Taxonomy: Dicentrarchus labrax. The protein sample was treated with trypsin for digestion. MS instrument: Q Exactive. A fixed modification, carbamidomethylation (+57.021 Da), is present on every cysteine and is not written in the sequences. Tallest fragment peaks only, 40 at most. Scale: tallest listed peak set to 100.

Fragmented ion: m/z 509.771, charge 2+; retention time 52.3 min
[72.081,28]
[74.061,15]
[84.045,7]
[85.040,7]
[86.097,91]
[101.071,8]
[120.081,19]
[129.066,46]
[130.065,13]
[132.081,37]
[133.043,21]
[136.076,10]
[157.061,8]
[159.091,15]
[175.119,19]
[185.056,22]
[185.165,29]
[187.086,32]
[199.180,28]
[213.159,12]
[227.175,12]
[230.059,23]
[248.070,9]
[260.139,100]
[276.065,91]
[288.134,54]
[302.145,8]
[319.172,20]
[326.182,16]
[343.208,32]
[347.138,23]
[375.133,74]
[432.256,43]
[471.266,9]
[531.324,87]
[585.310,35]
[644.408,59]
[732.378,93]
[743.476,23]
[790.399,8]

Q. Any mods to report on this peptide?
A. No, nothing to report.

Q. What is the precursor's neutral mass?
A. 1017.527 Da; that is (m/z − 1.00728) times 2.

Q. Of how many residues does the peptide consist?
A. 9 residues long.

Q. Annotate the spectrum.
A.
ion	m/z
b2	276.065
L/I immonium	86.097
y5	531.324
b3	375.133
y6	644.408
y4	432.256
int VI-28	185.165
V immonium	72.081
a3	347.138
y7	743.476
a1	133.043
y3	319.172
y1	175.119
int VI	213.159
a2	248.070
y3-17	302.145

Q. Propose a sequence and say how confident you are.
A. CDVIVISGR
Match confidence: 0.99
Runners-up: -

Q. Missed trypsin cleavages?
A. The peptide contains none.

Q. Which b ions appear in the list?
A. b2 and b3.

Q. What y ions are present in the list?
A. y1, y3, y4, y5, y6 and y7.